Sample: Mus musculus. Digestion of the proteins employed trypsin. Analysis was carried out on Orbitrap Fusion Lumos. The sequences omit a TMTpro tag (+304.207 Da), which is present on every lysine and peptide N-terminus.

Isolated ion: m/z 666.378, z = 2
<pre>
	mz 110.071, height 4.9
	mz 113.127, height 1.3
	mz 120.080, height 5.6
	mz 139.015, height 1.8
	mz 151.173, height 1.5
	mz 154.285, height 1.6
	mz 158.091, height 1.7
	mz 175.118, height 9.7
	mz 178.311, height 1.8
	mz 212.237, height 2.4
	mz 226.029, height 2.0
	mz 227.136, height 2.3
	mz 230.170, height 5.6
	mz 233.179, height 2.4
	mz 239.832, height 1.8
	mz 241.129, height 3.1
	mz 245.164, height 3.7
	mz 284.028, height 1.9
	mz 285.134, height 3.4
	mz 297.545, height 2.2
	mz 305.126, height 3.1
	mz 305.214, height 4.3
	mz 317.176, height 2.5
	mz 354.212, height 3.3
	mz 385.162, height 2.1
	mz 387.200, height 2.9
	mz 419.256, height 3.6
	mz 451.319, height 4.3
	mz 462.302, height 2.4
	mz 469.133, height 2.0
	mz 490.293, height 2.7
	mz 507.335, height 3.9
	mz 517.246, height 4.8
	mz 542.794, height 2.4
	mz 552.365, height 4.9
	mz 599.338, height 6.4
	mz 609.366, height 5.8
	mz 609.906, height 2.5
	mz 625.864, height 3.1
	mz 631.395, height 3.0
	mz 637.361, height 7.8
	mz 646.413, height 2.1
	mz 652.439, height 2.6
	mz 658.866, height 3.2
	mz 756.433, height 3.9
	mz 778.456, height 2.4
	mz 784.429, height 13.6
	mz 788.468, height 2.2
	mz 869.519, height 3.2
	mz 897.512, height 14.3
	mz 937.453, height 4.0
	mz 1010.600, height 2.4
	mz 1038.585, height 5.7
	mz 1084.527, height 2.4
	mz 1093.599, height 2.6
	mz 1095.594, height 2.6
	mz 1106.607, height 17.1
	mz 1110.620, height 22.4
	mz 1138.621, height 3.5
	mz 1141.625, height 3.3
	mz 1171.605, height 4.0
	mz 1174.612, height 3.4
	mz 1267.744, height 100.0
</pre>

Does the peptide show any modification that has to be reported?
Yes. Present: oxidation on M7.

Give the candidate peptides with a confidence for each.
- NAFFLLM[Oxidation]R (prob. 99%)

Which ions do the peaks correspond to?
- 120.080: immonium F
- 158.091: y(1)-NH3
- 175.118: y(1)
- 305.126: y(2)-NH3
- 305.214: intact tag
- 419.256: b(1)
- 462.302: a(2)
- 490.293: b(2)
- 609.366: a(3)
- 631.395: y(5)-CH4SO
- 637.361: b(3)
- 756.433: a(4)
- 778.456: y(6)-CH4SO
- 784.429: b(4)
- 869.519: a(5)
- 897.512: b(5)
- 1010.600: b(6)

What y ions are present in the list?
y1.

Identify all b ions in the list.
b1, b2, b3, b4, b5 and b6.